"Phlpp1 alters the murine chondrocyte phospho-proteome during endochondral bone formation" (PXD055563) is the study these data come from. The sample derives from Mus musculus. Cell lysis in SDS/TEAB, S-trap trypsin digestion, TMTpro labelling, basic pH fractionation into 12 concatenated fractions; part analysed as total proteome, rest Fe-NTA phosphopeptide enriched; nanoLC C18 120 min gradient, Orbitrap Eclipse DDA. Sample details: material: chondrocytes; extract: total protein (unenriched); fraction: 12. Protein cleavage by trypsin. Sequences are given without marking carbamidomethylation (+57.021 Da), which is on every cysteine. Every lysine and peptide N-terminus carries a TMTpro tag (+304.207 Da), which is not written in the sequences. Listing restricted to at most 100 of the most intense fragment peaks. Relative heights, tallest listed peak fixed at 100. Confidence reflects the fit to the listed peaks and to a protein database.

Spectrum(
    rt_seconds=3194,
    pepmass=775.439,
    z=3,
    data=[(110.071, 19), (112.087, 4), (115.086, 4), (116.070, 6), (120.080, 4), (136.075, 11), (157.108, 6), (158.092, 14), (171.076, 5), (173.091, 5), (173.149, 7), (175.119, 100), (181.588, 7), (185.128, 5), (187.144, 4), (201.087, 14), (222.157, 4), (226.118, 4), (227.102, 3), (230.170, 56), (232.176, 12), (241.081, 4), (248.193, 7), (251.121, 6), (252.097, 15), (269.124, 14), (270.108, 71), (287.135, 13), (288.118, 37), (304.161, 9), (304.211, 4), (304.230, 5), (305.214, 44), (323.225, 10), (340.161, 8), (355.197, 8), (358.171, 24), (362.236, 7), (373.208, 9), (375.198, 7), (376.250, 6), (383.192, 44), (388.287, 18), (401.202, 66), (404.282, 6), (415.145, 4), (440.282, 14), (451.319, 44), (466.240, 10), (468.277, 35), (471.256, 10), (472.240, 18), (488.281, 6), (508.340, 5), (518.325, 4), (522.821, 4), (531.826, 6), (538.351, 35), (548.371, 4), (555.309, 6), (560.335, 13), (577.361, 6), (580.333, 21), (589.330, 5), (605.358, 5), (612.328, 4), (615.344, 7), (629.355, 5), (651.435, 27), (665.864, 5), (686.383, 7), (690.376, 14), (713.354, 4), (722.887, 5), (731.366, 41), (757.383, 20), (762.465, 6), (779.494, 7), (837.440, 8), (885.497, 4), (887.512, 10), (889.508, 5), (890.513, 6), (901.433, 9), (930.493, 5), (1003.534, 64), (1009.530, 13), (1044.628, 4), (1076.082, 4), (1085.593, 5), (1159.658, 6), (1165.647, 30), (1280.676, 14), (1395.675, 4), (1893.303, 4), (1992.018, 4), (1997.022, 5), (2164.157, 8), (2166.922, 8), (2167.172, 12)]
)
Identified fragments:
136.075: Imm-Y
305.214: intact tag
440.282: a1
451.319: y1
468.277: b1
522.821: b4^2+
538.351: y2
555.309: b2
577.361: internal SGK
580.333: b5^2+
605.358: internal GKD
612.328: b3
651.435: y3
665.864: b7^2+
722.887: b8^2+
762.465: y4-17
779.494: y4
837.440: b10^2+
885.497: y11^2+
1044.628: b4
1159.658: b5
1165.647: y8
1280.676: y9
Best candidate: YSGKDGNNTQLSK, 99%
PTMs: only the fixed ones
Explained intensity: 25%
Protein's organism: Mus musculus
Observed mass: 2323.295 Da